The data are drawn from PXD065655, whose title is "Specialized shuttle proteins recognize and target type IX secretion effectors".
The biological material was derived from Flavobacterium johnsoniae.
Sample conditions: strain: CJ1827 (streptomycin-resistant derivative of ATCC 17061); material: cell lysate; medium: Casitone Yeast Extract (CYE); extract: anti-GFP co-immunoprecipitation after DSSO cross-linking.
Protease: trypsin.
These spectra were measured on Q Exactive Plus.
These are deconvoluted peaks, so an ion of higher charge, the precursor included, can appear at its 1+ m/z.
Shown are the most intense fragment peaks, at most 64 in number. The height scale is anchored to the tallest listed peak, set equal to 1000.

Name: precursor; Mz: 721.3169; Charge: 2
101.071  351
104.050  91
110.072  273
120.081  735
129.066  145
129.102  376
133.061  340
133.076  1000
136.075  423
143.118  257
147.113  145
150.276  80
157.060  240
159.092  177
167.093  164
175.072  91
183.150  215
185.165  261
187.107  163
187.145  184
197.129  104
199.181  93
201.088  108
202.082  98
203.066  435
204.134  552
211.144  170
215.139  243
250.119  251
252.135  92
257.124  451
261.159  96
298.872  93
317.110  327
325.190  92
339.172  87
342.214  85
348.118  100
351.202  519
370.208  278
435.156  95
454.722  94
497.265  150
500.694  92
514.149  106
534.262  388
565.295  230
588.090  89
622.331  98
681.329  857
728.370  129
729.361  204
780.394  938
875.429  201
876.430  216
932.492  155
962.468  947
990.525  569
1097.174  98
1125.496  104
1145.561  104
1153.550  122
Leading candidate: SDNYSFYDVFK[+57.0215] [less likely] or SDNYSFYD[+57.0215]VFK [less likely]
The doubt is over which residue is modified.
Precursor neutral mass: 1440.619 Da
Labelled peaks for the leading candidate:
204.134	y1
351.202	y2
565.295	y4
728.370	y5
875.429	y6
962.468	y7
203.066	b2
317.110	b3
187.107	y1-NH3
175.072	a2
120.081	F immonium
136.075	Y immonium
876.430	y6 isotope